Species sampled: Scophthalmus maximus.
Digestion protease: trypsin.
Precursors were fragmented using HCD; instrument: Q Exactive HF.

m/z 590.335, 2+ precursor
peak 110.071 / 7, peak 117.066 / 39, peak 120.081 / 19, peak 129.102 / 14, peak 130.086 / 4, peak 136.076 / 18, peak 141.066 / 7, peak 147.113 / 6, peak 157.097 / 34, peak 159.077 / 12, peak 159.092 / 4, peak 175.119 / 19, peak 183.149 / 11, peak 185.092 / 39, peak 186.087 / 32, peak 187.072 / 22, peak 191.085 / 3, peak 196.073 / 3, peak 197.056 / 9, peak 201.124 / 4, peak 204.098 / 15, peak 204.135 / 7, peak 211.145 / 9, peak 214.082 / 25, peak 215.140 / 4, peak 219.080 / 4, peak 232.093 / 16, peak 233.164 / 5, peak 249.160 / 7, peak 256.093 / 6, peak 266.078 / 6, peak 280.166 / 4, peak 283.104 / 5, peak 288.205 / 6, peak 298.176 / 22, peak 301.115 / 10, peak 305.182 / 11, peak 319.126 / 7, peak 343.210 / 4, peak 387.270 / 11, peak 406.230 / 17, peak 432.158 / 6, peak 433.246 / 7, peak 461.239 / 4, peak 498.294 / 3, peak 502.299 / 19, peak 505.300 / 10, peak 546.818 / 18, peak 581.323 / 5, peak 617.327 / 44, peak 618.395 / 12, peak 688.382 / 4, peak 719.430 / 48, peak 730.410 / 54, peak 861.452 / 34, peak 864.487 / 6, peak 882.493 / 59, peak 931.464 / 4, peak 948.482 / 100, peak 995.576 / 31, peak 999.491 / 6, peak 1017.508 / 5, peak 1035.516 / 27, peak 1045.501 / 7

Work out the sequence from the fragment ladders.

Precursor: m/z 590.335; charge: 2+; neutral mass: 1178.655 Da.

y ions: C-terminus first, starting mass water plus a proton (19.018):
y1 147.113: +128.095 = K
y2 204.135: +57.022 = G
y3 305.182: +101.047 = T
y4 406.230: +101.048 = T
y5 505.300: +99.070 = V
y7 719.430: +214.130 = a gap that fits L/I + T (order open)
y8 882.493: +163.063 = Y
y9 995.576: +113.083 = L/I
Delta mass, final y ion to intact peptide (MH+): 184.09 = a gap that fits P + S (order open)

b ions, from the N-terminus, starting at a proton (1.007):
b2 185.092: +184.085 = a gap that fits P + S (order open)
b3 298.176: +113.084 = L/I
b4 461.239: +163.063 = Y

These steps get as far as <184.085>LY<214.130>VTTGK, leaving the gaps open. L is written for L/I.

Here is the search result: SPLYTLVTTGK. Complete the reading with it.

SP weighs 184.085, for the gap of 184.085.
TL weighs 214.132, for the gap of 214.130.
The whole peptide comes to 1178.655 Da, against 1178.655 measured.

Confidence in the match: 99%
Annotated peaks: y1-H2O = 129.102 | y1-NH3 = 130.086 | Y immonium = 136.076 | y1 = 147.113 | a2 = 157.097 | b2 = 185.092 | y2 = 204.135 | b3-H2O = 280.166 | b3 = 298.176 | y3 = 305.182 | y4 = 406.230 | a4 = 433.246 | b4 = 461.239 | y9²⁺ = 498.294 | y5 = 505.300 | y10²⁺ = 546.818 | y7 = 719.430 | y8-H2O = 864.487 | y8 = 882.493 | y9 = 995.576